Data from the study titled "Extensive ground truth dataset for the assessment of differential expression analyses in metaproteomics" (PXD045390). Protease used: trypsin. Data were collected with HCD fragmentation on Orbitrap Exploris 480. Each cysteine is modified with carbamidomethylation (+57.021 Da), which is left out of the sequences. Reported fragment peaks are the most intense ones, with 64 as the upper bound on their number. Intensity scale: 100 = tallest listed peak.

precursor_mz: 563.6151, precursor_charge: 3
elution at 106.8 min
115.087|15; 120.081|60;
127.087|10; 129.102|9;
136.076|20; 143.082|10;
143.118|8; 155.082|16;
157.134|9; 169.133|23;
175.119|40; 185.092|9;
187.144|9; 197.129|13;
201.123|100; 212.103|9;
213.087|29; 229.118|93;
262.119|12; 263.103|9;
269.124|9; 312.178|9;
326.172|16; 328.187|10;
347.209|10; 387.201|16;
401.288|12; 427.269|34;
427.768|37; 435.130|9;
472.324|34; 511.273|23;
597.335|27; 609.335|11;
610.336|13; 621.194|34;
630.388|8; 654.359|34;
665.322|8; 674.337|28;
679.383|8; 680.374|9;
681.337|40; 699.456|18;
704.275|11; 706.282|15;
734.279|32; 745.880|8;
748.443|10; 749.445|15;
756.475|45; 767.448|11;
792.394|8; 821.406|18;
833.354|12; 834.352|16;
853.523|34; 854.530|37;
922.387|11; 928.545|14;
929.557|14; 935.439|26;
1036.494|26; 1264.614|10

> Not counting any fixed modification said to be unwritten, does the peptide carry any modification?
Modifications to report: none.

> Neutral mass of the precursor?
The calculation (m/z − 1.00728) × 3 returns 1687.823 Da.

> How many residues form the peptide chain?
Length: 14 residues.

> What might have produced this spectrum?
DLVPDLTNFYAQHR (99%)

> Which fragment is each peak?
- 120.081: imm F
- 136.076: imm Y
- 175.119: y1
- 201.123: a2
- 229.118: b2
- 312.178: y2
- 326.172: int PDL
- 328.187: b3
- 511.273: y4
- 674.337: y5
- 681.337: y11^2+
- 821.406: y6
- 935.439: y7
- 1036.494: y8
- 1264.614: y10
Probable co-eluting peptide: LCPDM(+15.99)AFAIGPLPDR (3+), giving y3 387.201, y5 597.335, y6 654.359, b6 704.275